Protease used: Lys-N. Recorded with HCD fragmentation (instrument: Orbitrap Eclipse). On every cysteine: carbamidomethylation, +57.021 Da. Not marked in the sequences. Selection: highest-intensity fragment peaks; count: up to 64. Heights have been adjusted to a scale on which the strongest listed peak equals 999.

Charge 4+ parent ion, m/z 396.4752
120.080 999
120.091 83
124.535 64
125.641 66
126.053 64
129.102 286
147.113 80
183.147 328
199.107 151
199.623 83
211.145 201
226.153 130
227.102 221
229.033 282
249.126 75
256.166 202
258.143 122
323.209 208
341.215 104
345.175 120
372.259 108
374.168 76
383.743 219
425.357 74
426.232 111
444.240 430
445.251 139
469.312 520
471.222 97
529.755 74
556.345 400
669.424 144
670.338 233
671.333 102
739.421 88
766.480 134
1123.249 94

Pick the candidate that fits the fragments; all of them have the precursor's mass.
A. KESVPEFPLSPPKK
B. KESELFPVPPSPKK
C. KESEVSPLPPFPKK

Answer: A
Totals of matched b and y ions: 12 for A, 5 for B and 4 for C.

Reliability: 99%
Annotated peaks: 120.080 imm F, 129.102 y1-H2O, 147.113 y1, 183.147 internal PL-CO, 199.107 internal PE-CO, 211.145 internal PL, 226.153 internal PK, 227.102 internal PE, 256.166 y7^3+, 258.143 b2, 323.209 internal PPK, 345.175 b3, 372.259 y3, 374.168 internal PEF, 383.743 y7^2+, 426.232 b4-H2O, 444.240 b4, 469.312 y4, 471.222 internal PEFP, 556.345 y5, 669.424 y6, 670.338 b6, 671.333 internal PEFPLS, 766.480 y7